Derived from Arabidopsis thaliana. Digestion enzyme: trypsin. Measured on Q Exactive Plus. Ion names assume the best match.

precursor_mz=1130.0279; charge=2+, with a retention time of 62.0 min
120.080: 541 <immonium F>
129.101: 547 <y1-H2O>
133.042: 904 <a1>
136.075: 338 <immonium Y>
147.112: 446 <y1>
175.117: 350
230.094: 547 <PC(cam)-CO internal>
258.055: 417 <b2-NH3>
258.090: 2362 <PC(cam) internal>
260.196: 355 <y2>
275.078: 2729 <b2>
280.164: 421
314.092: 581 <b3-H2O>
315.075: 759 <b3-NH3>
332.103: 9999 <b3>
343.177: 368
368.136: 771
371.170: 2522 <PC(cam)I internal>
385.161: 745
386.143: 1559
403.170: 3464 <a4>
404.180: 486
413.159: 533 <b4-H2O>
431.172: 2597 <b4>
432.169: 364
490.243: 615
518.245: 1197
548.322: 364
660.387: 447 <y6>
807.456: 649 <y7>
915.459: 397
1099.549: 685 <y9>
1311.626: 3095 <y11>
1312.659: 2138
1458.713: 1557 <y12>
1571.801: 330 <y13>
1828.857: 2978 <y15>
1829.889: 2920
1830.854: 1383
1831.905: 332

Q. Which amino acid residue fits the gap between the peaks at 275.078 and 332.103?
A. The spacing of 57.025 matches glycine (G), whose residue mass is 57.021.

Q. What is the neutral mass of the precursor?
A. 2258.041 Da = 2 × (m/z − 1.00728).

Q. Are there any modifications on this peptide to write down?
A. Yes, it carries carbamidomethylation on C1 and carbamidomethylation on C6.

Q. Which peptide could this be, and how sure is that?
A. C(cam)NGVPC(cam)IFPDYEFGTEILK (confident, 99%)

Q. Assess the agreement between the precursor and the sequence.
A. Since the calculated m/z is 1130.0267, the error works out to +1.1 ppm.

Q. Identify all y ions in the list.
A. y1, y2, y6, y7, y9, y11, y12, y13 and y15.

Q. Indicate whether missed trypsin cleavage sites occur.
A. None were missed.

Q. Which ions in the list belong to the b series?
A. b2, b3 and b4.